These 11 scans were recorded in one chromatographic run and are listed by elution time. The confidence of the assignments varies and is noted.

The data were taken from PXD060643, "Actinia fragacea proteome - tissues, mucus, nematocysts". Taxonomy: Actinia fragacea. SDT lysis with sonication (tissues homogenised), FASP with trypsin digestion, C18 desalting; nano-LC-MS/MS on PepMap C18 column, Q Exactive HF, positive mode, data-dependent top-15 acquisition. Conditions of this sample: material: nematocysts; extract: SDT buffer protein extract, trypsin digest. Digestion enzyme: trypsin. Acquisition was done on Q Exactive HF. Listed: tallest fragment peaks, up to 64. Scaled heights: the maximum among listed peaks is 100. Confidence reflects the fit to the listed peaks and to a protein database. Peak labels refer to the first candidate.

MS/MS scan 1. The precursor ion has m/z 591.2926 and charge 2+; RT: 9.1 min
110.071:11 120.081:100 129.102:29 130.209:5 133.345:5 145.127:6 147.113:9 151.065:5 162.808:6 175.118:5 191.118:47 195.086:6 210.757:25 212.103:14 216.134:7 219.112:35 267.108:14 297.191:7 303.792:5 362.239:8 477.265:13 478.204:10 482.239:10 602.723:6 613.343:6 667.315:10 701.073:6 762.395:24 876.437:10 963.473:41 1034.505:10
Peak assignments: -
Match: unknown

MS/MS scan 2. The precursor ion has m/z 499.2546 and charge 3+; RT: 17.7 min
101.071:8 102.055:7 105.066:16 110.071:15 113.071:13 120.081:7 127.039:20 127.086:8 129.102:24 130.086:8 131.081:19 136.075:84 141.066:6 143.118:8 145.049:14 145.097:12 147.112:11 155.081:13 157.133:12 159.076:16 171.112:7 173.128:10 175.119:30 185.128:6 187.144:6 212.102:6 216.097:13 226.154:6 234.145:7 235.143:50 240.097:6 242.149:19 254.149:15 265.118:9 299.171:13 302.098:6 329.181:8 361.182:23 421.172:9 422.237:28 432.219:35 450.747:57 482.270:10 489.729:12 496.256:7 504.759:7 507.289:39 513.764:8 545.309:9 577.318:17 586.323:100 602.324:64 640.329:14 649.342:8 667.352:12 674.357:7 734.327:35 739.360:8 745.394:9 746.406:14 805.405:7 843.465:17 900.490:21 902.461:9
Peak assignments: -
Match: no reliable match

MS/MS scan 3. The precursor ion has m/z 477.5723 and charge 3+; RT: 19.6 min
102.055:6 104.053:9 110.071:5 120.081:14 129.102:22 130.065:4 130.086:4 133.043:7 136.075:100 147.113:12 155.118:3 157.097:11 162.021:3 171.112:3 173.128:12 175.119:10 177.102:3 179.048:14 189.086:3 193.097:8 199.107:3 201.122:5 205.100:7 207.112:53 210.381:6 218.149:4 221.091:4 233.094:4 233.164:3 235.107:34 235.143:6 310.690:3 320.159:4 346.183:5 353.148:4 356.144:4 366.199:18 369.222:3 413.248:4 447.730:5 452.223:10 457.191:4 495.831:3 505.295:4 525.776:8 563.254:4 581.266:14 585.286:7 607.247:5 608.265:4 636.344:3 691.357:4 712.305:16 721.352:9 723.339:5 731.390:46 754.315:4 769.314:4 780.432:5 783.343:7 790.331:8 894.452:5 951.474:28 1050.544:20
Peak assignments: -
Match: none found

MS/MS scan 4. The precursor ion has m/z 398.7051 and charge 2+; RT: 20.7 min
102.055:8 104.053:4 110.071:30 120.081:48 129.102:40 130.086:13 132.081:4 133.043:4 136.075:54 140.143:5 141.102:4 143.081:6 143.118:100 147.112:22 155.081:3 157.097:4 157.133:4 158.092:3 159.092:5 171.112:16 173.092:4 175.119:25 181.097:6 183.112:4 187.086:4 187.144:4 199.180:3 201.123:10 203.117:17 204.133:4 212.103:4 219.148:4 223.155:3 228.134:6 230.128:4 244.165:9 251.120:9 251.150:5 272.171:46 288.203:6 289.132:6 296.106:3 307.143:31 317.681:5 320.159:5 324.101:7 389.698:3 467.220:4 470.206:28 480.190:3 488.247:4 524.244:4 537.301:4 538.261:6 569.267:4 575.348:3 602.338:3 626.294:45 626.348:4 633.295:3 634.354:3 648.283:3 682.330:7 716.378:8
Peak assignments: 129.102 y1-H2O, 130.086 y1-NH3, 133.043 imm. C(cam), 136.075 imm. Y, 143.118 a2, 147.112 y1, 157.097 internal GV, 171.112 b2, 228.134 b3, 289.132 y2-H2O, 296.106 internal YC(cam)-CO, 307.143 y2, 320.159 internal GVY, 324.101 internal YC(cam), 389.698 p-H2O²⁺, 470.206 y3, 480.190 internal GVYC(cam), 626.294 y5
Match: GIGVYC(cam)K (75%)

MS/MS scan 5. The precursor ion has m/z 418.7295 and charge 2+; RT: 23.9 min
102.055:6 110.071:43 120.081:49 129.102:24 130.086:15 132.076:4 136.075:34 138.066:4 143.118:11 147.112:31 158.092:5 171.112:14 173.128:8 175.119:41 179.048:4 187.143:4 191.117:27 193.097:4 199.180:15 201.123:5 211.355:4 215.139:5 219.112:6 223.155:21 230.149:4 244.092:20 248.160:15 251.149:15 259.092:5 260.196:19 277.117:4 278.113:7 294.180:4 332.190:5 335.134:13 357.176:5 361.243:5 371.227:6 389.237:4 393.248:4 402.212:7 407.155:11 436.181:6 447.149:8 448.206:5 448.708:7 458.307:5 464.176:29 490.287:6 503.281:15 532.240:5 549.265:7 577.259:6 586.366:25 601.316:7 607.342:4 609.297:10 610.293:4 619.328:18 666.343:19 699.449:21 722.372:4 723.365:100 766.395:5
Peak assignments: 102.055 imm. E, 129.102 y1-H2O, 130.086 y1-NH3, 136.075 imm. Y, 143.118 a2, 147.112 y1, 171.112 b2, 260.196 y2, 335.134 internal GYN, 357.176 internal NEI, 371.227 y3-H2O, 389.237 y3, 407.155 internal YNE, 464.176 internal GYNE, 503.281 y4, 549.265 a5, 577.259 b5, 666.343 y5, 723.365 y6
Match: IGYNEIK (95%)
Error: +0.6 ppm

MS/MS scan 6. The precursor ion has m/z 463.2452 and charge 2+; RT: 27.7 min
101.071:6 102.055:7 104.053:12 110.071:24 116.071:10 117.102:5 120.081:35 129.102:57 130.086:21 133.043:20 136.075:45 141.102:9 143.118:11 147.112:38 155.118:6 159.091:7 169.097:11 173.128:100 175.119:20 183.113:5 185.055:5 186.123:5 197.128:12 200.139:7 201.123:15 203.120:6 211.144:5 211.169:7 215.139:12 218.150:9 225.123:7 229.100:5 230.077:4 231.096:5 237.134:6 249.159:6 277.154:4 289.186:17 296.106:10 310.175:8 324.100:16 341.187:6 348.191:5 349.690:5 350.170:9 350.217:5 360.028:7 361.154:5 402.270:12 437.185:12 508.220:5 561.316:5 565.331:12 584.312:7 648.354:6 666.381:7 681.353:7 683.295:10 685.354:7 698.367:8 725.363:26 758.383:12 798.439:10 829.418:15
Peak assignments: 129.102 y1-H2O, 130.086 y1-NH3, 133.043 imm. C(cam), 136.075 imm. Y, 147.112 y1, 173.128 a2, 183.113 b2-H2O, 200.139 y2-H2O, 201.123 b2, 218.150 y2, 289.186 y3, 348.191 internal YIA, 361.154 b3, 402.270 y4, 437.185 internal LC(cam)Y, 508.220 internal C(cam)YIA, 565.331 y5, 725.363 y6
Match: SLC(cam)YIAAK (95%)
Error: +2.1 ppm

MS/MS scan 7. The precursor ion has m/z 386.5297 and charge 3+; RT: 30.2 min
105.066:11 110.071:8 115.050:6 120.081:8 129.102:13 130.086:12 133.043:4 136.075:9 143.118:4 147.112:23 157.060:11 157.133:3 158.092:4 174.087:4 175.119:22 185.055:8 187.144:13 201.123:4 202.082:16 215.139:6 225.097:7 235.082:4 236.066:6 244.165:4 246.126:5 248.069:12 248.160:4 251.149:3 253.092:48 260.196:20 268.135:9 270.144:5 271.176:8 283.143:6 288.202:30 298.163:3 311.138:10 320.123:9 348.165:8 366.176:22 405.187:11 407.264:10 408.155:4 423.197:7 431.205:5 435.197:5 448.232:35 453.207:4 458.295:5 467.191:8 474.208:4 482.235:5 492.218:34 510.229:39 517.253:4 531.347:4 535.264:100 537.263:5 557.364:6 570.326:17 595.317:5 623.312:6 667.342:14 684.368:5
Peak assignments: -
Match: unassigned

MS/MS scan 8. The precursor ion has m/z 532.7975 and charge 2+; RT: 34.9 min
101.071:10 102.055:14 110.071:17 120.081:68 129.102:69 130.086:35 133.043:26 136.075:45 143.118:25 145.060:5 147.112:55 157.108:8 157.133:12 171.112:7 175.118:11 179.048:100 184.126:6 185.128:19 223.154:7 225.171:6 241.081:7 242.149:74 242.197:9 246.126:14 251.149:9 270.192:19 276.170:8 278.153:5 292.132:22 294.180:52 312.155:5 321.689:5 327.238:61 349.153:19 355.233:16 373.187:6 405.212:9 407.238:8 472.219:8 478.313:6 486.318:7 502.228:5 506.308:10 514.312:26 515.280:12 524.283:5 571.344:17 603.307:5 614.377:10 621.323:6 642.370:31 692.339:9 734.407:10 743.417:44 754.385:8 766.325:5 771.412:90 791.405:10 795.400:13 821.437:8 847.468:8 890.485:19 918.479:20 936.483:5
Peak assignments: -
Match: unassigned

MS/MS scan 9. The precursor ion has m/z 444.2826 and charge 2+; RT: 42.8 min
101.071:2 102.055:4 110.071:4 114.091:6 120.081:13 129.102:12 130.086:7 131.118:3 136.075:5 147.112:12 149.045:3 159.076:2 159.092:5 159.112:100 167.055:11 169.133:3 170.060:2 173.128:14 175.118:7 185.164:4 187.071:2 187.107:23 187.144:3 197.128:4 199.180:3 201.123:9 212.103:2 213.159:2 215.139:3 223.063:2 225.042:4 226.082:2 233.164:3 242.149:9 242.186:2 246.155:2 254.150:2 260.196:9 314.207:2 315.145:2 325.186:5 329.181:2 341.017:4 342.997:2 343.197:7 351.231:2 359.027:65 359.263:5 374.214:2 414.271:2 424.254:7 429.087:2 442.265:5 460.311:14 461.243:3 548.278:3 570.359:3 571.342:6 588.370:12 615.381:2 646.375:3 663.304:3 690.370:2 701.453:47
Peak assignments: 102.055 imm. E, 129.102 y1-H2O, 130.086 y1-NH3, 147.112 y1, 159.112 a2, 185.164 internal VI-CO, 187.107 b2, 213.159 internal VI, 242.186 y2-H2O, 260.196 y2, 314.207 y3-NH3, 329.181 internal EKA, 351.231 y6²⁺, 442.265 internal IEKA, 570.359 y5-H2O, 571.342 y5-NH3, 588.370 y5, 701.453 y6
Match: SVIEKAIK (60%)

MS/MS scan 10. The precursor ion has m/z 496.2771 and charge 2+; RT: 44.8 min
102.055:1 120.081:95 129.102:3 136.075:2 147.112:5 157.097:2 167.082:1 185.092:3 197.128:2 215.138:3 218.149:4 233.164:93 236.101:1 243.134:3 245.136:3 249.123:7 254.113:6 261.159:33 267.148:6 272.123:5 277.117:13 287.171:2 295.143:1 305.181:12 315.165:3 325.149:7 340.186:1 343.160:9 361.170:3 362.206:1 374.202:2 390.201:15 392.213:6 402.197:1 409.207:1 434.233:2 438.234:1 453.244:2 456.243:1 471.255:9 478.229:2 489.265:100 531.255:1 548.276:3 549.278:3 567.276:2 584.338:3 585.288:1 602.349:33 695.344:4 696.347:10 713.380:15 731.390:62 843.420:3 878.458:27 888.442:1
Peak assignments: 102.055 imm. E, 120.081 imm. F, 129.102 y1-H2O, 147.112 y1, 157.097 internal PS-CO, 167.082 internal PS-H2O, 185.092 internal PS, 215.138 internal EL-CO, 218.149 y2, 233.164 a2, 243.134 internal EL, 245.136 y5²⁺, 249.123 internal FE-CO, 254.113 internal PSS-H2O, 261.159 b2, 272.123 internal PSS, 277.117 internal FE, 287.171 y3-H2O, 305.181 y3, 340.186 internal ELP, 343.160 internal PSSA, 362.206 a3, 374.202 y4-H2O, 390.201 b3, 392.213 y4, 471.255 y5-H2O, 489.265 y5, 584.338 y6-H2O, 602.349 y6, 713.380 y7-H2O, 731.390 y7, 878.458 y8
Match: LFELPSSAK (99%)
Error: +1.1 ppm

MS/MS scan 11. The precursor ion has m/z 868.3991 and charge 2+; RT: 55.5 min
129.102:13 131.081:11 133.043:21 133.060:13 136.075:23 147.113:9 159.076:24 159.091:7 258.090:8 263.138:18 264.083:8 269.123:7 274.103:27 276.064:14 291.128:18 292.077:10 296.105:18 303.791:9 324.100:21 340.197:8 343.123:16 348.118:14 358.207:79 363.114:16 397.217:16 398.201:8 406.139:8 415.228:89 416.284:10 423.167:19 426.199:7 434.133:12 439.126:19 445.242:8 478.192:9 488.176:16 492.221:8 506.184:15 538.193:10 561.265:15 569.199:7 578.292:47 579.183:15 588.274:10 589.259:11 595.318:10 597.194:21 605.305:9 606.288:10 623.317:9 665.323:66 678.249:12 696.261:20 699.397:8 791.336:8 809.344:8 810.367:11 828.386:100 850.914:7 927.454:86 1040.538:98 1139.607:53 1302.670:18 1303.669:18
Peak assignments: -
Match: not identified